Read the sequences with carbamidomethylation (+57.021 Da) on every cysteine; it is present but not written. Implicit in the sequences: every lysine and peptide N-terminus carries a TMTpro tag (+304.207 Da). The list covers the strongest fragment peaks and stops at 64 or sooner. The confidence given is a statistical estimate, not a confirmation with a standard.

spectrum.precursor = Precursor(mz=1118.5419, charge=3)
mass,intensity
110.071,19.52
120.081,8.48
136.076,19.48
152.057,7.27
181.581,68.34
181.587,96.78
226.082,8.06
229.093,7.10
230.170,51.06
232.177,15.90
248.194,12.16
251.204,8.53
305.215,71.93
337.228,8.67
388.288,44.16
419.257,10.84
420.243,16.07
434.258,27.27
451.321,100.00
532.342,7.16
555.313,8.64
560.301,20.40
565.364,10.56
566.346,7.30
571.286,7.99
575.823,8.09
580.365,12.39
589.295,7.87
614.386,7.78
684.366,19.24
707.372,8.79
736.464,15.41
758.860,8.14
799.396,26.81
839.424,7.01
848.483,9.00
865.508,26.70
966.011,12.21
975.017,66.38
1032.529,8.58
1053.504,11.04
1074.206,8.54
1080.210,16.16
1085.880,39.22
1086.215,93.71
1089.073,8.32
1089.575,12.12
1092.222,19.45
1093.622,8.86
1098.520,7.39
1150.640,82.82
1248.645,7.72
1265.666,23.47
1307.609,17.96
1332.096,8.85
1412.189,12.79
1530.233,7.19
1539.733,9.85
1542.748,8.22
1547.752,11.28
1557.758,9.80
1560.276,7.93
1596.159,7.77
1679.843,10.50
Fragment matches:
- y(1), 451.321
- y(2), 580.365
- y(3), 736.464
- y(4), 865.508
- y(6), 1093.622
- y(7), 1150.640
- y(7)^2, 575.823
- y(8), 1265.666
- y(12), 1679.843
- y(14)^2, 975.017
- y(15)^2, 1032.529
- y(16)^2, 1089.073
- b(1), 434.258
- y(4)-17, 848.483
- y(8)-17, 1248.645
- y(14)-18^2, 966.011
- b(3)-98, 560.301
- b(4)-98, 707.372
- b(9)-98, 1307.609
- b(16)-98^2, 1053.504
- p-98^3, 1085.880
- imm F, 120.081
- cleaved tag, 305.215
- p-98^3 isotope, 1086.215
- y(16)^2 isotope, 1089.575
Assignment: EGS[Phospho]FNEEIDIRELGDDGVEEREK [confident, 99%]
Mods: phosphorylation on S3
Formula: C126[13C]14H224N33[15N]4O55P
Calculated mass: 3352.5957 Da
Error: +2.4 ppm
Intensity explained: 52%
Bond coverage: 12 of 22
Source protein: Antigen 332, DBL-like protein (PF3D7_1149000, Q8IHN4)
Organism: Plasmodium falciparum
Order not fixed by the main ion series: G2-E7, I10-R11, E12-D15, V18-E19

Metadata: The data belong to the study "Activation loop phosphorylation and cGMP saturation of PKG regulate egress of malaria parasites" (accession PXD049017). In terms of species, the sample is from Plasmodium falciparum 3D7. Experimental condition: strain: 3D7; material: schizonts; treatment: compound 2 for 2 h then washout for 15 min; extract: phosphopeptides (SMOAC TiO2 and Fe-NTA), high pH reversed-phase fraction; tmt mix: PKG-GFP control, pkg T695A and pkg T695E lines (rapamycin treated), 3 biological x 2 technical replicates; fraction: 4. Enzymatic digestion was performed using trypsin. Fragmentation was carried out by HCD, with Orbitrap Eclipse as the instrument.